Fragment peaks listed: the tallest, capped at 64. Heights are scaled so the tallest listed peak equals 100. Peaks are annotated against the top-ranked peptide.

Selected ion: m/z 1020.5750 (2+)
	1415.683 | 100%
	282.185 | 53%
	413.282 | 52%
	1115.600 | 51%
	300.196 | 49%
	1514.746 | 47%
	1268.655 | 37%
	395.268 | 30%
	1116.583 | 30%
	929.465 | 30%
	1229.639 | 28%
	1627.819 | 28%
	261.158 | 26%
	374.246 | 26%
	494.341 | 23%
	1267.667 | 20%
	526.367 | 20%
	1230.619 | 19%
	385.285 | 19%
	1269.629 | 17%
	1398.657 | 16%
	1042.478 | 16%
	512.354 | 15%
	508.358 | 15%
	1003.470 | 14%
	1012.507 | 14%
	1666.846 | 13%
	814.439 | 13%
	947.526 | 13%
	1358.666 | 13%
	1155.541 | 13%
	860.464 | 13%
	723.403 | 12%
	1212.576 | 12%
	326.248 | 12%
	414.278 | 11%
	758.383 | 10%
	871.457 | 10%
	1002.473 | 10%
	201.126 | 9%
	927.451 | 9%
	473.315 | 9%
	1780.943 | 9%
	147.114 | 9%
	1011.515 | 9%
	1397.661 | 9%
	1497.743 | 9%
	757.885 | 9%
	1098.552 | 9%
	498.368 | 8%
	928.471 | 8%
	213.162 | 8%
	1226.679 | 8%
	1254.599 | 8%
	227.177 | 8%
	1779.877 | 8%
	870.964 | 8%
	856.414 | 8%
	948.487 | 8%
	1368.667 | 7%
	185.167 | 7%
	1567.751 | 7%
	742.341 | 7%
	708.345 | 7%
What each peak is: 147.11: y1, 261.16: y2, 374.25: y3, 473.32: y4, 723.40: y6, 860.46: y7, 1115.60: y10, 1229.64: y11, 1358.67: y12, 1415.68: y13, 708.35: y13^2+, 1514.75: y14, 757.89: y14^2+, 1627.82: y15, 814.44: y15^2+, 870.96: y16^2+, 201.13: b2, 300.20: b3, 413.28: b4, 526.37: b5, 947.53: b18^2+, 1098.55: y10-17, 1397.66: y13-18, 1398.66: y13-17, 1497.74: y14-17, 282.19: b3-18, 395.27: b4-18, 508.36: b5-18, 385.29: a4, 498.37: a5, 185.17: VI-28 internal, 213.16: VI internal, 227.18: IL internal, 326.25: VIL internal, 758.38: y14^2+ M+1
Proposed sequence: LSVILVGENPASHSYVLNK
Confidence in the match: almost certain, 99%
Alternatives: none
Error: +14.8 ppm
Intensity explained: 65%
Source protein: Bifunctional methylenetetrahydrofolate dehydrogenase/cyclohydrolase, mitochondrial (MTHFD2, P13995)
Protein positions: 70-88
Species: Homo sapiens
Measured neutral mass: 2039.135 Da
Cleavage: one end was not made by the enzyme
Order not shown by the fragments: L1-S2, P10-S12, S14-Y15

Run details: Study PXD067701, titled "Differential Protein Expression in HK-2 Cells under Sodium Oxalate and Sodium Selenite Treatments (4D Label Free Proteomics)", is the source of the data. Source organism: Homo sapiens. The sample: strain: HK-2; material: cells. The peptides result from digestion with trypsin. Spectra were recorded on Q Exactive using HCD fragmentation.